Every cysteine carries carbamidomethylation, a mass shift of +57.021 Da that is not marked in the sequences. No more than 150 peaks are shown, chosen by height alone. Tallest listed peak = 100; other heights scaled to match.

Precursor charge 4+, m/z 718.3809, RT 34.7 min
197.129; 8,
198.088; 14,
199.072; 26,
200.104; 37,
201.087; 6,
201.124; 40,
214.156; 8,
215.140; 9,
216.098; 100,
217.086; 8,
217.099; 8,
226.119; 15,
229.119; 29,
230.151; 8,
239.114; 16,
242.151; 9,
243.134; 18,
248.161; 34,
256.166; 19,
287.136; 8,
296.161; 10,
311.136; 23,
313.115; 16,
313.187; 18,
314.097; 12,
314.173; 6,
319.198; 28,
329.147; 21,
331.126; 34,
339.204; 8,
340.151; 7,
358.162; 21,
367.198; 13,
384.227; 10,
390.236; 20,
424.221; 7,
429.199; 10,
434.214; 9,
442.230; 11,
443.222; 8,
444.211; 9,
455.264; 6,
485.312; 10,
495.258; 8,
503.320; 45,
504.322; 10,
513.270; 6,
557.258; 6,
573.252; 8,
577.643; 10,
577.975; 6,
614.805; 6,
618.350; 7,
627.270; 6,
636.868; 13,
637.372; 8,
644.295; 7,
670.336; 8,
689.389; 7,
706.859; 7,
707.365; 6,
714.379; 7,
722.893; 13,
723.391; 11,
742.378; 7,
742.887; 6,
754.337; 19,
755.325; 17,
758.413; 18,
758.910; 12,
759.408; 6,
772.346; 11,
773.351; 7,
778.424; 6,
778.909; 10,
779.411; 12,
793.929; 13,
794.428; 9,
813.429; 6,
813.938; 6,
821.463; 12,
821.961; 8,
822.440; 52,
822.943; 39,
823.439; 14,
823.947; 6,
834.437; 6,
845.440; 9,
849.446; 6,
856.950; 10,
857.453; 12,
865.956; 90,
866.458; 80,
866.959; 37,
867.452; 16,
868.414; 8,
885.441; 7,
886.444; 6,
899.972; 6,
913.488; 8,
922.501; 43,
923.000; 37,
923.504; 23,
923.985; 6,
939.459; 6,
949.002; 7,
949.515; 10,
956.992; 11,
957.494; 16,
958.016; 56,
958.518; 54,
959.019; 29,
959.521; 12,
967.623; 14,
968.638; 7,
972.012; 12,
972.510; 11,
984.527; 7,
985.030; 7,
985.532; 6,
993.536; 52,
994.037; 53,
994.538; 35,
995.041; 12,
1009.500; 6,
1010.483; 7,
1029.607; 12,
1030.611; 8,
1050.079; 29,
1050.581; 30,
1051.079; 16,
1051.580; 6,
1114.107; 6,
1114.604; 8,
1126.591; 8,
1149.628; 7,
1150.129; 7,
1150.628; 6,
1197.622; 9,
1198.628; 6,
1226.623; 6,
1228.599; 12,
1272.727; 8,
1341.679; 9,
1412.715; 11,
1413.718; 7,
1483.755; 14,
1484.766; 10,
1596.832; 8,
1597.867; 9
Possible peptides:
#1 NTDLEAQLAALSGAAGDKDRLAADLAATK, probability 0.99
PTMs: none
Molecular formula: C120H204N36O45
Calculated mass: 2869.4781 Da
Matched intensity: 81%
Backbone bonds with an ion: 23 of 28
Protein's organism: Nitrospira moscoviensis
Observed mass: 2869.494 Da
Order taken from the database: N1-T2, K18-D19, R20-A22, T28-K29
Marked peaks:
b2-18	198.088
b2-17	199.072
internal-AQ	200.104
internal-EA	201.087
internal-LS	201.124
internal-QL-28	214.156
internal-LE-28	215.140
b2	216.098
b2 iso1	217.099
internal-DL	229.119
y2-18	230.151
internal-QL	242.151
internal-LE	243.134
y2	248.161
internal-LAA	256.166
internal-SGAA	287.136
internal-LEA-18	296.161
internal-EAQ-18	311.136
b3-18	313.115
internal-AQL	313.187
b3-17	314.097
internal-LEA	314.173
y3	319.198
internal-EAQ	329.147
b3	331.126
internal-DLE-18	340.151
internal-DLE	358.162
internal-AQLA	384.227
y4	390.236
internal-DLEA	429.199
internal-LEAQ	442.230
b4	444.211
y5-18	485.312
y5	503.320
y5 iso1	504.322
b5	573.252
y18(3+)	577.643
y18(3+) iso1	577.975
y6	618.350
b6-17	627.270
y12(2+)	636.868
y12(2+) iso1	637.372
b6	644.295
y7	689.389
y14-17(2+)	714.379
y14(2+)	722.893
y14(2+) iso1	723.391
b7-18	754.337
b7-17	755.325
y15(2+)	758.413
y15(2+) iso1	758.910
y15(2+) iso2	759.408
b7	772.346
b7 iso1	773.351
y16(2+)	793.929
y16(2+) iso1	794.428
y17-18(2+)	813.429
y17-18(2+) iso1	813.938
y17(2+)	822.440
y17(2+) iso1	822.943
y17(2+) iso2	823.439
y17(2+) iso3	823.947
y18-18(2+)	856.950
y18-18(2+) iso1	857.453
y18(2+)	865.956
y18(2+) iso1	866.458
y18(2+) iso2	866.959
b8-17	868.414
b8	885.441
b8 iso1	886.444
y19-18(2+)	913.488
y19(2+)	922.501
y19(2+) iso1	923.000
y19(2+) iso2	923.504
y20(2+)	958.016
y20(2+) iso1	958.518
y20(2+) iso2	959.019
y20(2+) iso3	959.521
y21-18(2+)	984.527
y21-18(2+) iso1	985.030
y21-18(2+) iso2	985.532
y21(2+)	993.536
y21(2+) iso1	994.037
y21(2+) iso2	994.538
y21(2+) iso3	995.041
b10-18	1009.500
b10-17	1010.483
y10	1029.607
y10 iso1	1030.611
y22(2+)	1050.079
y22(2+) iso1	1050.581
y22(2+) iso2	1051.079
y22(2+) iso3	1051.580
y23(2+)	1114.107
y23(2+) iso1	1114.604
y24(2+)	1149.628
y24(2+) iso1	1150.129
y24(2+) iso2	1150.628
y12	1272.727
b16	1483.755
b16 iso1	1484.766

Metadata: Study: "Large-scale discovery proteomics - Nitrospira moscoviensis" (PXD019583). The biological material was derived from Nitrospira moscoviensis. Proteins were proteolysed with trypsin. The mass spectrometer was Q Exactive.